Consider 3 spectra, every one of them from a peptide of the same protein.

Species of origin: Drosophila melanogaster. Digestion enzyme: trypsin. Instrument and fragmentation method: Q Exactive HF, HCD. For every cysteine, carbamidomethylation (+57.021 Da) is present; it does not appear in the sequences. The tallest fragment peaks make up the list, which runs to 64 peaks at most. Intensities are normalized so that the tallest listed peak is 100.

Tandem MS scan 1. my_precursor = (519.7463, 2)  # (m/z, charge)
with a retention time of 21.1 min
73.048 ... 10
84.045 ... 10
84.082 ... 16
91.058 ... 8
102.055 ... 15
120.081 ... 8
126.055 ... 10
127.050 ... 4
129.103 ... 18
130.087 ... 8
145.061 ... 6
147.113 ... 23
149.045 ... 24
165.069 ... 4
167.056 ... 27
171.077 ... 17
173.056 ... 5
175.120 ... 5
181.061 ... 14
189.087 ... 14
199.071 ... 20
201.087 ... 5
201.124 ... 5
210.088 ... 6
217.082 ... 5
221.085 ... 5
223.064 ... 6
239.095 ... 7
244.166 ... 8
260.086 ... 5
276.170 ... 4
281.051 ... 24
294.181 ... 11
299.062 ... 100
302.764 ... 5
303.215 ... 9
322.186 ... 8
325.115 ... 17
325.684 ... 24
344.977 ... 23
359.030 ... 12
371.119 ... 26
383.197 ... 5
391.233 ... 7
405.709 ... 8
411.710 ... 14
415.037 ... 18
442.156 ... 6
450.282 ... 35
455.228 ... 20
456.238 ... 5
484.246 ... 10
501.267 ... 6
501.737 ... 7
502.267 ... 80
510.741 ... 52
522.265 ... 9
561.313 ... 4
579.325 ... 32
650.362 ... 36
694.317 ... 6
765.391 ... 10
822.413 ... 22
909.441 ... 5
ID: ESGDAEFRK [firm]
Peak annotations: 147.11 -> y1, 303.22 -> y2, 450.28 -> y3, 579.33 -> y4, 650.36 -> y5, 325.68 -> y5++, 765.39 -> y6, 383.20 -> y6++, 822.41 -> y7, 411.71 -> y7++, 909.44 -> y8, 455.23 -> y8++, 217.08 -> b2, 129.10 -> y1-H2O, 130.09 -> y1-NH3, 561.31 -> y4-H2O, 199.07 -> b2-H2O, 371.12 -> b4-H2O, 442.16 -> b5-H2O, 102.06 -> a1, 189.09 -> a2, 510.74 -> p-H2O++, 127.05 -> int(SG-H2O), 145.06 -> int(SG), 173.06 -> int(GD), 201.09 -> int(AE), 260.09 -> int(SGD), 84.05 -> immonium E-H2O, 84.08 -> immonium K-NH3, 120.08 -> immonium F

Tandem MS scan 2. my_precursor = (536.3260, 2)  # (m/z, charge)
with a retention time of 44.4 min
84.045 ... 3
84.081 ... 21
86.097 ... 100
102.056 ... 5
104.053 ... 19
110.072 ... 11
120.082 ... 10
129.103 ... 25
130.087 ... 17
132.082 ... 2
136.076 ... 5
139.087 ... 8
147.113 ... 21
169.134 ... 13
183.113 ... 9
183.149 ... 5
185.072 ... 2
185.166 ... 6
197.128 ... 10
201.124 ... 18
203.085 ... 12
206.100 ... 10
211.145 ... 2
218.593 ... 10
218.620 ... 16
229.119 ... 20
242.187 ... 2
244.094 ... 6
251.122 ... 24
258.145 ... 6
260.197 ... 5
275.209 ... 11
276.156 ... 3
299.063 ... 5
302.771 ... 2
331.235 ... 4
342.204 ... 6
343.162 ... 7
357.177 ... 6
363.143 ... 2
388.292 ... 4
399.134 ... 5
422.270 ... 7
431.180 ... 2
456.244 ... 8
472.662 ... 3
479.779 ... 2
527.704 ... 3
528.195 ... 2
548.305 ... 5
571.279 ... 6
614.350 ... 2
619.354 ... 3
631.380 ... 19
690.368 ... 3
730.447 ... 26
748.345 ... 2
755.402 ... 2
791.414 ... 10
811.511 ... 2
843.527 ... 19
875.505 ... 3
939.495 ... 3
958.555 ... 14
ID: LDIVNEIKK [firm]
Peak annotations: 147.11 -> y1, 275.21 -> y2, 388.29 -> y3, 631.38 -> y5, 730.45 -> y6, 843.53 -> y7, 422.27 -> y7++, 958.56 -> y8, 479.78 -> y8++, 229.12 -> b2, 342.20 -> b3, 129.10 -> y1-H2O, 130.09 -> y1-NH3, 614.35 -> y5-NH3, 201.12 -> a2, 242.19 -> int(IK), 244.09 -> int(NE), 343.16 -> int(VNE), 357.18 -> int(NEI), 456.24 -> int(IVNE), 84.05 -> immonium E-H2O, 84.08 -> immonium K-NH3, 86.10 -> immonium L/I, 102.06 -> immonium E

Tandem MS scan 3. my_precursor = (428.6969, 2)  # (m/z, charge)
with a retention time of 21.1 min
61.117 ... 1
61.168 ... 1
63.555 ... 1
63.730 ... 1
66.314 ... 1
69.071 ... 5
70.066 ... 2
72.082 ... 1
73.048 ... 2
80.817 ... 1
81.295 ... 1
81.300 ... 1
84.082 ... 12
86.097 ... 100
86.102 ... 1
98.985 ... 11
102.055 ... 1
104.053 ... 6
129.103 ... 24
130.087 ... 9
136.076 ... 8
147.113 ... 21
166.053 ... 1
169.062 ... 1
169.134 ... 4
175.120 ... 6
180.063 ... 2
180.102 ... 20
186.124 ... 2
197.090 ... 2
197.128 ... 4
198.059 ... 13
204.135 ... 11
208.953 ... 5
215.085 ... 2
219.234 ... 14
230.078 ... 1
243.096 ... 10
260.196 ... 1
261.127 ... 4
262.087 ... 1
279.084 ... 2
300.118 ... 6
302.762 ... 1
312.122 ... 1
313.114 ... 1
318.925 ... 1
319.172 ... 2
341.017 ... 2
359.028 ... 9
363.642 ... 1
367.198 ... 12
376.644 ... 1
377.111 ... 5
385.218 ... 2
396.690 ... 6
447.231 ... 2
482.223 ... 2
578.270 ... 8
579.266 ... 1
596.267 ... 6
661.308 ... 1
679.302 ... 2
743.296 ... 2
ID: IM(ox)NDYGK [firm]
Peak annotations: 147.11 -> y1, 204.14 -> y2, 367.20 -> y3, 482.22 -> y4, 596.27 -> y5, 743.30 -> y6, 261.13 -> b2, 129.10 -> y1-H2O, 130.09 -> y1-NH3, 186.12 -> y2-H2O, 679.30 -> y6-CH4SO, 363.64 -> y6-NH3++, 197.13 -> b2-CH4SO, 230.08 -> int(ND), 262.09 -> int(M(ox)N), 377.11 -> int(M(ox)ND), 84.08 -> immonium K-NH3, 86.10 -> immonium L/I, 104.05 -> immonium M, 136.08 -> immonium Y

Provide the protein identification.
Protein Obscurin (Obsc, A8DYP0).